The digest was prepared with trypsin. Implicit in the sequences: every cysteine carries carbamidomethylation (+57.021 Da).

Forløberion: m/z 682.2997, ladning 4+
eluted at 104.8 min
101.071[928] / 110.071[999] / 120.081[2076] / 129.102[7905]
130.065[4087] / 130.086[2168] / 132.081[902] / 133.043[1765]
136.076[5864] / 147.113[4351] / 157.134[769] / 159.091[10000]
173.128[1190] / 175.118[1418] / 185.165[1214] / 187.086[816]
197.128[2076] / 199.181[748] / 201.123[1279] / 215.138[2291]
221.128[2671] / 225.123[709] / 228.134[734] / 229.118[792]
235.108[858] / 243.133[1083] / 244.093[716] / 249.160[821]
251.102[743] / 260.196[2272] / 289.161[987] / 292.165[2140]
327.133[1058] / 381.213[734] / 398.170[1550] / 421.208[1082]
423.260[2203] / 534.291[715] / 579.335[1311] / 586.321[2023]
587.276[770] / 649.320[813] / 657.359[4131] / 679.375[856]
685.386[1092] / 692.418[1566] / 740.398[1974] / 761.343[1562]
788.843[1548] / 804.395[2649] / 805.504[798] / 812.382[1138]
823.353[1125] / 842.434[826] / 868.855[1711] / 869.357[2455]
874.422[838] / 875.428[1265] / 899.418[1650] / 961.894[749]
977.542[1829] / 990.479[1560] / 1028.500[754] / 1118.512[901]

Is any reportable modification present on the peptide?
Yes - oxidation on M10 and oxidation on M16.

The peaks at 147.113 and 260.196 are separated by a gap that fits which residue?
For a gap of 113.083, the match is leucine or isoleucine (L/I), with residue mass 113.084.

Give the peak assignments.
immonium H 110.071; y(1)-H2O 129.102; y(1)-NH3 130.086; immonium C(cam) 133.043; immonium Y 136.076; y(1) 147.113; immonium W 159.091; internal VE-CO 201.123; internal EL-CO 215.138; internal EL-H2O 225.123; internal VE 229.118; internal AY 235.108; internal EL 243.133; y(2) 260.196; b(2) 292.165; internal YY 327.133; internal AYY 398.170; b(3) 421.208; y(3) 423.260; b(4) 534.291; y(4) 586.321; y(5) 657.359; y(6)-CH4SO 740.398; b(13)++ 788.843; y(6) 804.395; b(14)++ 868.855; b(14)++ isotope 869.357; b(7)-NH3 874.422; b(15)++ 961.894; y(7) 990.479; b(8) 1028.500

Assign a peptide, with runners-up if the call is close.
YKELVEEHPM[+15.9949]CSGCWM[+15.9949]AYYIK, very strong, 99%